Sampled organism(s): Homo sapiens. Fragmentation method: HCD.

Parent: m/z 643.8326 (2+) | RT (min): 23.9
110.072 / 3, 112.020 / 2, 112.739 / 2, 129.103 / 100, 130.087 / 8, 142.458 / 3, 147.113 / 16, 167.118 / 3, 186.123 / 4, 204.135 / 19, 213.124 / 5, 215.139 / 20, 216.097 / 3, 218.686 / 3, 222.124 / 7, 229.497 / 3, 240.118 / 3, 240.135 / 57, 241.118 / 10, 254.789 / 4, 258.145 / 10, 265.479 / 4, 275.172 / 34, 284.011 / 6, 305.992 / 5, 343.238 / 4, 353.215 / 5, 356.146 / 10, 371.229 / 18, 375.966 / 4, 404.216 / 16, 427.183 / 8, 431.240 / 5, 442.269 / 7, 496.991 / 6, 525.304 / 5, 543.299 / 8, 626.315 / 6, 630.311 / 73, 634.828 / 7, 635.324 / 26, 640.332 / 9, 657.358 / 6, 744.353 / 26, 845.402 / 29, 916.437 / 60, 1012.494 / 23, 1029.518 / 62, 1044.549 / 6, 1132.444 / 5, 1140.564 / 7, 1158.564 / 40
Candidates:
  KEIATNPEEAGK, confident, 99%
Error: -0.6 ppm
Share of listed intensity explained: 86%
Bonds covered: 10 of 11
From protein: Rho GTPase-activating protein 25 (ARHGAP25, P42331)
Residues: 98-109
Taxon: Homo sapiens
Residues whose order the peaks leave open: P7-E8
Explained peaks:
147.11,y1+
204.14,y2+
275.17,y3+
404.22,y4+
630.31,y6+
744.35,y7+
845.40,y8+
916.44,y9+
1029.52,y10+
1158.56,y11+
258.15,b2+
371.23,b3+
442.27,b4+
657.36,b6+
1012.49,b9+
1140.56,b11+
129.10,y1-H2O+
130.09,y1-NH3+
186.12,y2-H2O+
240.14,b2-H2O+
241.12,b2-NH3+
353.22,b3-H2O+
525.30,b5-H2O+
640.33,b6-NH3+
343.24,a3+
634.83,prec-H2O++
635.32,prec-NH3++
216.10,int. TN
356.15,int. PEE
427.18,int. PEEA